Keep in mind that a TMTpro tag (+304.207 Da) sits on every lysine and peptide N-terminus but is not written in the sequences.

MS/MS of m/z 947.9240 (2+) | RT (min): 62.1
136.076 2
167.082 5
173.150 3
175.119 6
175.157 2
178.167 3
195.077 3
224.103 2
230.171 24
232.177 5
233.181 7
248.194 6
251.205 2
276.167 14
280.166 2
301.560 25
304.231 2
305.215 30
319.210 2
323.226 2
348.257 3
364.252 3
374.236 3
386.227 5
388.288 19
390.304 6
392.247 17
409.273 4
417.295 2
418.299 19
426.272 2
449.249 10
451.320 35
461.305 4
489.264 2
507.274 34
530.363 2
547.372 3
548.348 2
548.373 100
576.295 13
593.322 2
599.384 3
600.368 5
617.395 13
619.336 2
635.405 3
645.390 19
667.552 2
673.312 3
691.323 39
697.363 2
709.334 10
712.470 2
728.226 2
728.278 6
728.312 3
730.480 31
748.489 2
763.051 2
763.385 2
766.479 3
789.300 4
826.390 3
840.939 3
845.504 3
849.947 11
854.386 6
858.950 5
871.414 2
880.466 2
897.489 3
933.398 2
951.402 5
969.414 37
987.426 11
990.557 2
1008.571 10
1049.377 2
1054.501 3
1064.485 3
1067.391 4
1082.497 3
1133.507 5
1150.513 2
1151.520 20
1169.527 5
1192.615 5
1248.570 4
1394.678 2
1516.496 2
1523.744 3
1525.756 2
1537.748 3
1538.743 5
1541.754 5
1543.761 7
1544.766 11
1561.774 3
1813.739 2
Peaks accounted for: imm. Y at 136.08, intact tag at 305.22, a1 at 364.25, b1 at 392.25, y1 at 451.32, b2-H2O at 489.26, b2 at 507.27, y2-H2O at 530.36, y2 at 548.37, b3-H3PO4 at 576.30, y3-H3PO4 at 617.40, b4-H3PO4 at 691.32, y3-H2O at 697.36, y4-H3PO4 at 730.48, b4 at 789.30, y5-H3PO4 at 845.50, b5-H3PO4 at 854.39, b6-H3PO4 at 969.41, y6-H3PO4 at 1008.57, b6-H2O at 1049.38, b6 at 1067.39, b7-H3PO4 at 1082.50
What it could be: {"SDS[Phospho]DYDLS[Phospho]PK": "99%"}
Modifications: phosphorylation on S3 and phosphorylation on S8 | Molecular formula: C63[13C]14H123N13[15N]4O33P2 | Calculated mass: 1893.8296 Da | Mass error: +2.1 ppm | Backbone bonds with an ion: 6 of 9

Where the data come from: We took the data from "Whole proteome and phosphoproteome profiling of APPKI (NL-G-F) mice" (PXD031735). The origin of the sample is Mus musculus. Recorded for this sample: material: brain. The proteins had been digested by trypsin. Instrument: Q Exactive HF; fragmentation: HCD.